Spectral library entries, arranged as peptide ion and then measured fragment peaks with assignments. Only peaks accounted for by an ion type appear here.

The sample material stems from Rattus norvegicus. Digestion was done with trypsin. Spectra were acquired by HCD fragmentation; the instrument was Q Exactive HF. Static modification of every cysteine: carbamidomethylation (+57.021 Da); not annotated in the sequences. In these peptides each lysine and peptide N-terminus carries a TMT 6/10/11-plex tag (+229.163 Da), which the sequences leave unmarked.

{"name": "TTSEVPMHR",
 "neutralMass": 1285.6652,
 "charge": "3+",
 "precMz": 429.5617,
 "peak_list": [[102.056, 1635, "immonium E"], [110.072, 3014, "immonium H"], [112.087, 1847, "immonium R-17"], [158.092, 1706, "y1-17"], [175.119, 10000, "y1"], [230.171, 5965, "intact tag"], [270.639, 2122, "y4^2+"], [295.154, 377, "y2-17"], [312.178, 1043, "y2"], [331.218, 3808, "b1"], [432.269, 736, "b2"], [443.220, 1763, "y3"], [501.289, 1061, "b3-18"], [519.298, 1711, "b3"], [523.245, 416, "y4-17"], [540.272, 7638, "y4"], [620.347, 2033, "a4"], [648.342, 7714, "b4"], [747.404, 574, "b5"]]}
Confidence: confident

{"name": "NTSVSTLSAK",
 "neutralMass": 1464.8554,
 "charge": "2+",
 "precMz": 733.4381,
 "peak_list": [[230.171, 10000, "intact tag"], [344.215, 1708, "b1"], [376.276, 5775, "y1"], [445.266, 1035, "b2"], [447.318, 1321, "y2"], [532.300, 1235, "b3"], [534.348, 1912, "y3"], [631.365, 1367, "b4"], [647.437, 1369, "y4"], [718.402, 995, "b5"], [724.424, 2154, "p-18^2+"], [724.929, 2880, "p-17^2+"], [748.486, 803, "y5"], [835.518, 2254, "y6"], [932.534, 730, "b7"], [1019.562, 1014, "b8"], [1021.612, 1103, "y8"], [1090.584, 612, "b9"], [1122.667, 680, "y9"]]}
Confidence: confident

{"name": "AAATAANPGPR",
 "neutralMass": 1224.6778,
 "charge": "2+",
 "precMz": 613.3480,
 "peak_list": [[112.087, 719, "immonium R-17"], [158.093, 604, "y1-17"], [175.120, 3496, "y1"], [230.170, 7028, "intact tag"], [273.212, 4949, "a1"], [301.208, 10000, "b1"], [344.251, 570, "a2"], [372.244, 654, "b2"], [409.220, 1424, "y4-17"], [426.247, 461, "y4"], [544.329, 435, "b4"], [615.367, 609, "b5"], [686.406, 695, "b6"], [783.410, 530, "y8"], [800.446, 1680, "b7"], [925.485, 954, "y10"]]}
Confidence: confident